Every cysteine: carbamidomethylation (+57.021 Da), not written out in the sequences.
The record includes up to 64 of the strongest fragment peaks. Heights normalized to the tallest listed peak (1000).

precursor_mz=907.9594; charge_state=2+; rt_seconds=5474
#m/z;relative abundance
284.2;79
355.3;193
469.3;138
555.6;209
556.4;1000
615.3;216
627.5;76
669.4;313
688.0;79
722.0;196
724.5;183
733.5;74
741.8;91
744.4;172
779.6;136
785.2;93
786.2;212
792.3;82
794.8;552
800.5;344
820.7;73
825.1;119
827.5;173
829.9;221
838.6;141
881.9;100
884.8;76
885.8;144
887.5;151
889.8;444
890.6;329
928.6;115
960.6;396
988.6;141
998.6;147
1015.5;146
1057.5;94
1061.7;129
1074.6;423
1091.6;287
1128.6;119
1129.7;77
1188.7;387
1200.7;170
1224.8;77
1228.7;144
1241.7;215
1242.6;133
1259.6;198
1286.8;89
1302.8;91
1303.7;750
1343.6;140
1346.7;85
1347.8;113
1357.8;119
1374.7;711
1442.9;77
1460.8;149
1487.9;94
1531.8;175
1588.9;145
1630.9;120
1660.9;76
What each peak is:
  284.2 y2
  355.3 y3
  469.3 y4
  556.4 y5
  669.4 y6
  800.5 y7
  960.6 y8
  1074.6 y9
  1188.7 y10
  1303.7 y11
  1374.7 y12
  688.0 y12++
  1487.9 y13
  744.4 y13++
  1588.9 y14
  794.8 y14++
  627.5 b6
  1015.5 b9
  1259.6 b11
  1346.7 b12
  1460.8 b13
  1531.8 b14
  1630.9 b15
  1057.5 y9-NH3
  724.5 b7-NH3
  998.6 b9-NH3
  1128.6 b10-H2O
  1241.7 b11-H2O
  1442.9 b13-H2O
  827.5 a8
Best hit: LITIADNNCMISNAVR[+10.0083] (0.99)
Formula: C68[13C]6H129N19[15N]4O25S2 | Precursor mass error: -0.6 ppm | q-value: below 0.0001

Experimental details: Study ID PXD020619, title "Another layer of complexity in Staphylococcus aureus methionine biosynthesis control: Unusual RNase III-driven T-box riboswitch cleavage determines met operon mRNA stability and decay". Source organism: Staphylococcus aureus subsp. aureus str. Newman. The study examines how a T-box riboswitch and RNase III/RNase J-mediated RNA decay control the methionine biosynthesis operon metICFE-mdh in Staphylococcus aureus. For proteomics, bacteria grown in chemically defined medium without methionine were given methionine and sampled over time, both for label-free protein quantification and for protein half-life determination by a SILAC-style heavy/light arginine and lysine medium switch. Proteins were cut into peptides with trypsin. For these spectra the fragmentation method was CID. Low-resolution MS/MS; allow 0.5 m/z on fragment masses.